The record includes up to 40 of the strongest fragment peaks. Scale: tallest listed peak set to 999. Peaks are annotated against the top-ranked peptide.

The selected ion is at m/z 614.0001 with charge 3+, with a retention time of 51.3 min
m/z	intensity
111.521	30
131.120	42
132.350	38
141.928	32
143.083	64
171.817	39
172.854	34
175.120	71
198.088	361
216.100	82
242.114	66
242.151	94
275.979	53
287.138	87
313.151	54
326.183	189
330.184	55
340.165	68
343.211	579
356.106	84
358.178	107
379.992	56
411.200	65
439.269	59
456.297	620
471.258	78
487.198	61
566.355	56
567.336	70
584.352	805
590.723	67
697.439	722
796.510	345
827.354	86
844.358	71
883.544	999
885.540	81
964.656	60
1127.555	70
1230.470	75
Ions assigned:
143.083 int(AA)
175.120 y1
242.151 int(LQ)
326.183 y3-NH3
343.211 y3
439.269 y4-NH3
456.297 y4
567.336 y5-NH3
584.352 y5
697.439 y6
796.510 y7
844.358 b8
883.544 y8
Match: [Acetyl]-SAAALC[Carbamidomethyl]NNLSVLQLPAR
How sure: firm
Modifications: acetylation on the N-terminus and carbamidomethylation on C6; Calculated mass: 1838.9673 Da; Precursor error: +6.1 ppm; Intensity explained: 70%; Cleavages seen: 8 of 16; Species: Homo sapiens; Precursor neutral mass: 1838.978 Da; Order taken from the database: S1-N8, P15-A16

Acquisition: The specimen is from Homo sapiens. The peptide ions were fragmented by HCD.